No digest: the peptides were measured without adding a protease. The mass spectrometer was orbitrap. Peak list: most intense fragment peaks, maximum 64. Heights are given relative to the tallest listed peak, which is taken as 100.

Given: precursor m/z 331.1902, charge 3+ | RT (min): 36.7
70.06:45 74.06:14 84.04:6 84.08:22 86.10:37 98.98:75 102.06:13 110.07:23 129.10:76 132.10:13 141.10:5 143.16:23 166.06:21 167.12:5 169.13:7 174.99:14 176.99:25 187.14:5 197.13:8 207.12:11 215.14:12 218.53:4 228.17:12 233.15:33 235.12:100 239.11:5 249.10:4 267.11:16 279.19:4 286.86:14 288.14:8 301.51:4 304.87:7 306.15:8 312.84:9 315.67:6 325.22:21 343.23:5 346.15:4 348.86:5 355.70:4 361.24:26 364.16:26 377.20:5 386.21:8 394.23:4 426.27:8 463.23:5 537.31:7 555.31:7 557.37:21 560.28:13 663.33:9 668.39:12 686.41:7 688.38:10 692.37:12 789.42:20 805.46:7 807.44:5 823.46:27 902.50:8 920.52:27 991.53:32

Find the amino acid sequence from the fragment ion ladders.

In neutral form, the 3+ precursor at m/z 331.1902 has a mass of 990.549 Da.

The y-ion series, read from the C-terminus, with a start of 19.018 (water plus a proton):
y1 132.10: +113.08 = L/I
y2 233.15: +101.05 = T
y3 361.24: +128.09 = K
y5 557.37: +196.13 = possibly P + V
y6 686.41: +129.04 = E
y7 823.46: +137.05 = H
y8 920.52: +97.06 = P
Step from the final y ion to the whole peptide (MH+): 71.04 = A

So far the sequence reads APHE{196.13}KTL, with masses in place of the unread parts. L stands for leucine or isoleucine, which have the same mass.

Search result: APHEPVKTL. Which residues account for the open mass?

196.13 Da is PV, whose residues add up to 196.121.
Its calculated mass is 990.550 Da, and the precursor gives 990.549.

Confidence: near certain
Peak annotations: y(1) +L 132.10 | y(2) +T 233.15 | y(3) +K 361.24 | y(5) +PV 557.37 | y(5)(2+) 279.19 | y(6) +E 686.41 | y(7) +H 823.46 | y(8) +P 920.52 | b(3) +APH 306.15 | y(2)-18 215.14 | y(3)-18 343.23 | y(6)-18 668.39 | y(7)-18 805.46 | y(8)-18 902.50 | b(3)-18 288.14 | a(2) 141.10 | PVK internal 325.22 | PHE-18 internal 346.15 | PHE internal 364.16 | PVKT internal 426.27 | HEPV internal 463.23 | PHEPV internal 560.28 | PHEPVK internal 688.38 | immonium P 70.06 | immonium T 74.06 | immonium E-18 84.04 | immonium K-17 84.08 | immonium L/I 86.10 | immonium E 102.06 | immonium H 110.07